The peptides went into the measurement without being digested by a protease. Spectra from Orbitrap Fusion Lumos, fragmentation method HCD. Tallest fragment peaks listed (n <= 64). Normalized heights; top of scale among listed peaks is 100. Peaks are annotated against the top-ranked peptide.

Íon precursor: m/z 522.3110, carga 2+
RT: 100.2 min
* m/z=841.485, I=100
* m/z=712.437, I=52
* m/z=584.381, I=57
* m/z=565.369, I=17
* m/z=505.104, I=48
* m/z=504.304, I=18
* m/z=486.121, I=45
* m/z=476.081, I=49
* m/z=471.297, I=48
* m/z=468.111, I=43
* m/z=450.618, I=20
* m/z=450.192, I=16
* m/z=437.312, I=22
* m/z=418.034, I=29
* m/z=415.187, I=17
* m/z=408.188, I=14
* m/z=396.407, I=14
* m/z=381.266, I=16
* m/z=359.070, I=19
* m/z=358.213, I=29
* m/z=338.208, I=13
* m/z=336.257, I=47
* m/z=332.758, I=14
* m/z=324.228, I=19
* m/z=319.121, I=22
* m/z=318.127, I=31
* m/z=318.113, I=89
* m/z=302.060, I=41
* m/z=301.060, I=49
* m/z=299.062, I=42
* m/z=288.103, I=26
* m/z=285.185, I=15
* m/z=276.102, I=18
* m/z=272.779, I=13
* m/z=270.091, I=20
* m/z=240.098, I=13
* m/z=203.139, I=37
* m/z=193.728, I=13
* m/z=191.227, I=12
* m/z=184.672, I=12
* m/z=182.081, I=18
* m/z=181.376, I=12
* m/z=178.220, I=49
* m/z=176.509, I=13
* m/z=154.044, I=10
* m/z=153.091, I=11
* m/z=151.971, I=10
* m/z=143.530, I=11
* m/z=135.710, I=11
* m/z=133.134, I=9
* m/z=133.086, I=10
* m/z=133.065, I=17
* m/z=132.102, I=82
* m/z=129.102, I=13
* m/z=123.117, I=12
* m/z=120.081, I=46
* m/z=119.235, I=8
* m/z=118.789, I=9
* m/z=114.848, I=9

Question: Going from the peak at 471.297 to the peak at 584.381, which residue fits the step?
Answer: gap=113.084; residue=leucine or isoleucine (L/I); residue mass=113.084

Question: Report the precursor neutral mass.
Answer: It is 1042.607 Da, since (m/z − 1.00728) × 2 gives that value.

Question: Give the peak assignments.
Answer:
120.08  imm(F)
132.10  y1
203.14  y2
324.23  internal PLL
358.21  b3
437.31  internal PLLL
471.30  b4
565.37  internal PLLLQ
584.38  b5
712.44  b6
841.49  b7

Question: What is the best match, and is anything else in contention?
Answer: FPLLLQEAL, 99%

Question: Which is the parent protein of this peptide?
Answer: Kinesin-like protein KIFC3 (KIFC3, Q9BVG8), residues 392 to 400.

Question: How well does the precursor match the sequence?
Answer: Theoretical m/z 522.3104; mass error +1.1 ppm.

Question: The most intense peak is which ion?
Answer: The ion observed at m/z 841.485 is b7. It represents the first 7 residues (FPLLLQE), charge 1+.

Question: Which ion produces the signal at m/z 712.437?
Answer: Identity of m/z 712.437: b6 - the first 6 residues (FPLLLQ), charge 1+.